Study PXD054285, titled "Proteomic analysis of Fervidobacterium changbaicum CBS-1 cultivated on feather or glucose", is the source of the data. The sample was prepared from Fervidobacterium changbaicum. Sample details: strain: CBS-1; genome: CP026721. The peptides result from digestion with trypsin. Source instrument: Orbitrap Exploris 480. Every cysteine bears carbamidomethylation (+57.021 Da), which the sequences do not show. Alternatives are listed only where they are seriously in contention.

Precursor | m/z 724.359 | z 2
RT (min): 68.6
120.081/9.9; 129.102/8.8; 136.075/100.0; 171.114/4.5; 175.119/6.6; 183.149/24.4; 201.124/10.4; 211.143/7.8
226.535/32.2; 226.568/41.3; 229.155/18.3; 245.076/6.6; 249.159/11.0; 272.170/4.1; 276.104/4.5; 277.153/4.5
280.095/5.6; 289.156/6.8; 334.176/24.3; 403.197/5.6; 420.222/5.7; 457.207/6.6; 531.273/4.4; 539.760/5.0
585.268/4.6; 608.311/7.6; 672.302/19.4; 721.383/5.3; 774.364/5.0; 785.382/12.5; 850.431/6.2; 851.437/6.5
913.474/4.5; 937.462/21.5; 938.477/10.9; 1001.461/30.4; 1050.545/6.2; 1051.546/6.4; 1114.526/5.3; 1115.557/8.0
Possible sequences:
* LGYLSEISQM[Oxidation]YK (very high)
Formula: C65H102N14O21S
Monoisotopic mass: 1446.7065 Da
Matched intensity: 52%
Backbone bonds with an ion: 7 of 11
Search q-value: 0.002
Species: Fervidobacterium changbaicum
Order taken from the database: L1-G2, S5-E6, M10-K12
Marked peaks: 136.08 imm Y, 1001.46 y(8), 334.18 b(3), 937.46 y(8)-64, 672.30 y(5), 785.38 y(6), 129.10 y(1)-18, 457.21 y(3), 851.44 y(7)-64 M+1, 1051.55 y(9)-64 M+1, 850.43 y(7)-64, 1050.55 y(9)-64, 721.38 y(6)-64, 1114.53 y(9), 585.27 y(4), 171.11 b(2)